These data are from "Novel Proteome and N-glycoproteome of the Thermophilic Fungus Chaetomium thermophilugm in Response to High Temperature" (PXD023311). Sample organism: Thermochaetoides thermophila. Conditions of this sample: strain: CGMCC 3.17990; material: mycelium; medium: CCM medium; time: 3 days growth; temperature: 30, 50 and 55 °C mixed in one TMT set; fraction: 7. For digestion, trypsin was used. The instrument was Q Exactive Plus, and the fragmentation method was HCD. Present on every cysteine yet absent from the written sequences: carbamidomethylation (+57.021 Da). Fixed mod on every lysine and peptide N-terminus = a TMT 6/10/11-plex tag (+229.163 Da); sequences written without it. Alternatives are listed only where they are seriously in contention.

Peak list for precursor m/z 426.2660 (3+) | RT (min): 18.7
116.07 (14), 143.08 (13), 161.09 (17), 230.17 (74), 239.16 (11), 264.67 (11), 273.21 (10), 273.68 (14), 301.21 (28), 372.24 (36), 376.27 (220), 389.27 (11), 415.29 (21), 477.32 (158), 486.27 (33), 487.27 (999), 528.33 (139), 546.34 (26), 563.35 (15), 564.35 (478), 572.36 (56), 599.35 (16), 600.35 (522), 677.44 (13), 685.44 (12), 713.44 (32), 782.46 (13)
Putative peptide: AADLISTK (0.99)
Mods: only the fixed ones; Mass error: -3.3 ppm; Intensity explained: 90%; Cleavages seen: 7 of 7; Protein: L-glutamate gamma-semialdehyde dehydrogenase (CTHT_0060010, G0SEX2); Neutral mass: 1275.776 Da
Peak identities: 230.17 (intact tag); 239.16 (y2++); 273.21 (a1); 273.68 (y3-H2O++); 301.21 (b1); 372.24 (b2); 376.27 (y1); 477.32 (y2); 487.27 (b3); 546.34 (y3-H2O); 564.35 (y3); 572.36 (a4); 600.35 (b4); 677.44 (y4); 685.44 (a5); 713.44 (b5); 782.46 (b6-H2O)